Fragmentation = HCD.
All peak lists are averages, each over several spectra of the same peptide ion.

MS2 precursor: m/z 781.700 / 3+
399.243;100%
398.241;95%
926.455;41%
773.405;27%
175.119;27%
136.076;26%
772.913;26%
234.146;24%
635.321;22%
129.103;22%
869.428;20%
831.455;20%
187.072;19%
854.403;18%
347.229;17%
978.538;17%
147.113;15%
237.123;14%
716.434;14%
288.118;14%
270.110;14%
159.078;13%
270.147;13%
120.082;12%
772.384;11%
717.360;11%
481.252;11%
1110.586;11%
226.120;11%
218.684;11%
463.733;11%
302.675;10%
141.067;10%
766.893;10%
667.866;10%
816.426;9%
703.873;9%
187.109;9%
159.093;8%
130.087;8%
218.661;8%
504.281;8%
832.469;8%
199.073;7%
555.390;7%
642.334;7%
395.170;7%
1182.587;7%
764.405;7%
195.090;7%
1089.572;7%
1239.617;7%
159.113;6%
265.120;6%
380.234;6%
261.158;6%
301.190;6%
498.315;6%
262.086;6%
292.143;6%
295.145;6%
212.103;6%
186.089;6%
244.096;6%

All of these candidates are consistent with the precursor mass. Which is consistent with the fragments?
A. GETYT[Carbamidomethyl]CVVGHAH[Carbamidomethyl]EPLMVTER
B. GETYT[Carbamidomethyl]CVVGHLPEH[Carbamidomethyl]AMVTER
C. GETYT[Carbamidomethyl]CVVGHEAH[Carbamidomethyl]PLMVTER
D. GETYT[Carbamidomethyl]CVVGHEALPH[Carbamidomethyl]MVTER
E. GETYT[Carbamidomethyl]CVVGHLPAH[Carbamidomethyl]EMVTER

Which one? D, GETYT[Carbamidomethyl]CVVGHEALPH[Carbamidomethyl]MVTER. For the b and y ions, the match counts are 9 for A, 9 for B, 10 for C, 12 for D and 9 for E.

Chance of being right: 90%
Other possibilities: GETYT[Carbamidomethyl]CVVGHEALPHM[Carbamidomethyl]VTER (5%)
Marked peaks for the leading candidate: Y immonium at 136.076, a2 at 159.078, y1 at 175.119, b2 at 187.072, b3-H2O at 270.110, b3 at 288.118, int GHEA at 395.170, y7²⁺ at 463.733, y4 at 504.281, y5 at 635.321, y12²⁺ at 717.360, y13²⁺ at 766.893, y14²⁺ at 816.426, y7 at 926.455, y9 at 1110.586, y10 at 1239.617